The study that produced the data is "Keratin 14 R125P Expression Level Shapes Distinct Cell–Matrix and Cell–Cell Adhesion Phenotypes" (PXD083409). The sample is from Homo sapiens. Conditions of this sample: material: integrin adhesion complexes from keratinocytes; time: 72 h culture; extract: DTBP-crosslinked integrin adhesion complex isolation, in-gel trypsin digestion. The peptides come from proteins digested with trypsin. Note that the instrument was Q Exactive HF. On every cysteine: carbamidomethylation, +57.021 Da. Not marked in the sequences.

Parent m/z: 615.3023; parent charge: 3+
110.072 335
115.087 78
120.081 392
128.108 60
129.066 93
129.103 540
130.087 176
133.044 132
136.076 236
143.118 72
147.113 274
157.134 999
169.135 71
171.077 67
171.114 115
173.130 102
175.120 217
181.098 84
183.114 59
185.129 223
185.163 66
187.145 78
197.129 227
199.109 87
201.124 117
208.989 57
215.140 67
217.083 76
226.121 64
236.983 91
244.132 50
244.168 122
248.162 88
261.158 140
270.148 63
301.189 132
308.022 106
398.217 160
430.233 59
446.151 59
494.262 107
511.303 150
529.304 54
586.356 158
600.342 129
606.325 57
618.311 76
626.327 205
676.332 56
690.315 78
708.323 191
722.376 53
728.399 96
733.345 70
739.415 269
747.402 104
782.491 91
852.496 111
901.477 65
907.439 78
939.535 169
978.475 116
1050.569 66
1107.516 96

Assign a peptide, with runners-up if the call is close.
AITDNDM[+15.9949]QSILDLHNK (0.99)

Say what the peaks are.
y1 +K = 147.11, y2 +N = 261.16, y3 +H = 398.22, y4 +L = 511.30, y5 +D = 626.33, y6 +L = 739.42, y7 +I = 852.50, y8 +S = 939.54, b2 +AI = 185.13, y1-H2O = 129.10, y1-NH3 = 130.09, y2-NH3 = 244.13, y9-NH3 = 1050.57, a2 = 157.13, internal-TDND = 446.15, imm(H) = 110.07

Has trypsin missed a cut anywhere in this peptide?
No missed sites.

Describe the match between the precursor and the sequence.
m/z calculated: 615.3000. Resulting error: +3.7 ppm.